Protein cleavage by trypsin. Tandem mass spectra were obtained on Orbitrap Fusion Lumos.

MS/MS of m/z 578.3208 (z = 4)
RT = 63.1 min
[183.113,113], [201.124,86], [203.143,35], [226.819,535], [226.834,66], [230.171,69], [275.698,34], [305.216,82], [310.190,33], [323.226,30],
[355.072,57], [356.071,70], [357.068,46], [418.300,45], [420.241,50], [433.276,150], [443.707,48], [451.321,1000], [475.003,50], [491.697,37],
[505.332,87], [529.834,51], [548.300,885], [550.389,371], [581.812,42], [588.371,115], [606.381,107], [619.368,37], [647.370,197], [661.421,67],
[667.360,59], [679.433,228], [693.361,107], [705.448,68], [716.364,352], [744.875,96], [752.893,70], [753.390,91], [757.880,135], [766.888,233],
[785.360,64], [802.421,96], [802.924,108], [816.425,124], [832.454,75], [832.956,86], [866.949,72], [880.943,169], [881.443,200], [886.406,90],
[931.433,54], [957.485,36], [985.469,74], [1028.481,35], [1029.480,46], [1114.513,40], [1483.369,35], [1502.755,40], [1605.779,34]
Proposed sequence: [TMTpro]-QDVPS[Formyl]FRPGDTVEVK[TMTpro]
Probability: 85%
Alternative assignments: something unlisted 15%
PTMs: a TMTpro tag on the N-terminus, formylation on S5 and a TMTpro tag on K15 | Molecular formula: C90[13C]14H166N22[15N]4O32 | Calculated mass: 2309.2513 Da | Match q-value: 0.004 | Order taken from the database: P4-R7, P8-D10
Ion assignments:
451.321  y1
550.389  y2
275.698  y2^2
679.433  y3
832.454  y12^2
433.276  b1
548.300  b2
647.370  b3
581.812  b7^2
716.364  b10^2
766.888  b11^2
816.425  b12^2
880.943  b13^2
661.421  y3-18
757.880  b11-18^2
619.368  a3
183.113  int(TV-18)
201.124  int(TV)
305.216  whole tag
832.956  y12^2 isotope
881.443  b13^2 isotope